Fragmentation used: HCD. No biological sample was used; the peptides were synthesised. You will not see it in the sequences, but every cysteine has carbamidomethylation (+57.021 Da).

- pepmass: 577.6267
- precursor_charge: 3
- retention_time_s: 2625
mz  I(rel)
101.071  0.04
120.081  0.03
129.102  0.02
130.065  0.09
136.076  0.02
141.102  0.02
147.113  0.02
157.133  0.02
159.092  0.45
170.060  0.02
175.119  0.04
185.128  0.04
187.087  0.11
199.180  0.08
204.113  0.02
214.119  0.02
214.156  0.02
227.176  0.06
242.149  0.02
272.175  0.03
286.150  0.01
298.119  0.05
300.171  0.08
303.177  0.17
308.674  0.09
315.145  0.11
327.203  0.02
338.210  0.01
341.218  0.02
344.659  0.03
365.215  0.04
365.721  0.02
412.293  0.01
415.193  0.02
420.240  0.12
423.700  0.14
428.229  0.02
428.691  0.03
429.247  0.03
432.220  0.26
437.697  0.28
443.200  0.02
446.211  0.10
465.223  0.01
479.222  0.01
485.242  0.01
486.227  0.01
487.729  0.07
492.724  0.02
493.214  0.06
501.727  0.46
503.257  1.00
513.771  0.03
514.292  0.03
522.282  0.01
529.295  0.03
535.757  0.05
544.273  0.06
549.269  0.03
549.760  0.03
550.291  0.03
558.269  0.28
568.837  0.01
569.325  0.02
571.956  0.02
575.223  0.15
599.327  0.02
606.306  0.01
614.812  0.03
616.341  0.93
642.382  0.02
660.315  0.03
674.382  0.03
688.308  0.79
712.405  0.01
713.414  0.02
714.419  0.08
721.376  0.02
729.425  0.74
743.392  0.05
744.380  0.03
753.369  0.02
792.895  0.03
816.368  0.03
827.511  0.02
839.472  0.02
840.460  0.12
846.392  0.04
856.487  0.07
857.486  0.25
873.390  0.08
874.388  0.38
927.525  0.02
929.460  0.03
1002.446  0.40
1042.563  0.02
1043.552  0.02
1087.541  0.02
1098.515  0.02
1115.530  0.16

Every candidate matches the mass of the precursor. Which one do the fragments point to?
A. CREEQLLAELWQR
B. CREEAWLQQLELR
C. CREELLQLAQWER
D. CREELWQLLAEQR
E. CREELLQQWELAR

CREELWQLLAEQR, choice D.

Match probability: 99%
Peak annotations:
y4	503.257
y5	616.341
b5	688.308
y6	729.425
b7 2+	501.727
W immonium	159.092
b7	1002.446
b6	874.388
b6 2+	437.697
b8 2+	558.269
y3	432.220
y7	857.486
y2	303.177
b8	1115.530
b4	575.223
y7-H2O 2+	420.240
y7-NH3	840.460
internal WQ	315.145
y5 2+	308.674
internal LL-CO	199.180
internal LW	300.171
b7-NH3 2+	493.214
internal LL	227.176
y1	175.119
Q immonium	101.071
y6 2+	365.215
internal LA	185.128
a6	846.392
b9 2+	614.812
y7 2+	429.247
y8-NH3 2+	513.771
internal LW-CO	272.175
b6-H2O 2+	428.691
b5 2+	344.659
b8-H2O 2+	549.269
a5	660.315
b8-NH3 2+	549.760
a8	1087.541
internal LWQ	428.229
internal QL	242.149
internal LA-CO	157.133
b7-H2O 2+	492.724
y3-NH3	415.193
internal QL-CO	214.156
prec-NH3 3+	571.956
y7-H2O	839.472
y4-H2O	485.242
y2-NH3	286.150
y4-NH3	486.227
y8 2+	522.282
y6-NH3	712.405